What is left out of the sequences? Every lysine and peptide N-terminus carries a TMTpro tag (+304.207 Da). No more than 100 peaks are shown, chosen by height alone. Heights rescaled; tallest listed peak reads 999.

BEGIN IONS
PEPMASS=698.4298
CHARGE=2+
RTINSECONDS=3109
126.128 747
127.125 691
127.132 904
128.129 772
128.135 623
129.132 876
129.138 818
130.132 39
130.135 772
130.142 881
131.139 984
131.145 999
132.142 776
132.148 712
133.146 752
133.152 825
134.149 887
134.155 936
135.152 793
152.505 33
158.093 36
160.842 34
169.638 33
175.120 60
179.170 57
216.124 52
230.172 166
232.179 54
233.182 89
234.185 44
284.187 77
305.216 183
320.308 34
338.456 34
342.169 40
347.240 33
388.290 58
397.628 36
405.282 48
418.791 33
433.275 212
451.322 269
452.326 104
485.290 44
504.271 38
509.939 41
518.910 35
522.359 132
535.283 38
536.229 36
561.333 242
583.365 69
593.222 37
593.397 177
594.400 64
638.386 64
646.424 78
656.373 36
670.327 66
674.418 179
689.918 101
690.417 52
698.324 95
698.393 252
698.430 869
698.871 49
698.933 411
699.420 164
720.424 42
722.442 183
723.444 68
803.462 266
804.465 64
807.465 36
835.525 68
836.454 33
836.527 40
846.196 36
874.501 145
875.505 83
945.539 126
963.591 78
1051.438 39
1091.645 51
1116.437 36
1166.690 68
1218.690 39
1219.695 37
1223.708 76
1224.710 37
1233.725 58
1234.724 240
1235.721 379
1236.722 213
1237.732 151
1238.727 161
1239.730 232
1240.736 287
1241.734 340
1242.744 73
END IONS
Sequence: QQIEAAK 99%
Mods: only the fixed ones
Molecular formula: C49[13C]14H108N12[15N]4O18
Monoisotopic mass: 1394.8379 Da
Mass error: +5.1 ppm
Share of listed intensity explained: 80%
Protein: Ankyrin repeat and MYND domain-containing protein 2 (Ankmy2, Q3TPE9)
Species: Mus musculus
Order not fixed by the main ion series: none
Assignments:
tag reporter	126.13
tag reporter	127.13
tag reporter	127.13
tag reporter	128.13
tag reporter	128.14
tag reporter	129.13
tag reporter	129.14
tag reporter	130.13
tag reporter	130.14
tag reporter	130.14
tag reporter	131.14
tag reporter	131.15
tag reporter	132.14
tag reporter	132.15
tag reporter	133.15
tag reporter	133.15
tag reporter	134.15
tag reporter	134.16
tag reporter	135.15
tag ion	305.22
a1+	405.28
b1+	433.28
y1+	451.32
y1+ 13C	452.33
y2+	522.36
b2+	561.33
y3+	593.40
y3+ 13C	594.40
a3+	646.42
b3+	674.42
parent-NH3++	689.92
parent-NH3++ 13C	690.42
parent++	698.43
parent++ 13C	698.93
y4+	722.44
y4+ 13C	723.44
b4+	803.46
b4+ 13C	804.47
y5+	835.53
y5+ 13C	836.53
b5+	874.50
b5+ 13C	875.51
b6+	945.54
y6+	963.59

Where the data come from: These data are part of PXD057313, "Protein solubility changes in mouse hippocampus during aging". Organism: Mus musculus. Experimental condition: run type: fraction series; material: hippocampus; fraction: 40. Digestion of the proteins employed trypsin. Data were collected with HCD fragmentation on Orbitrap Exploris 480.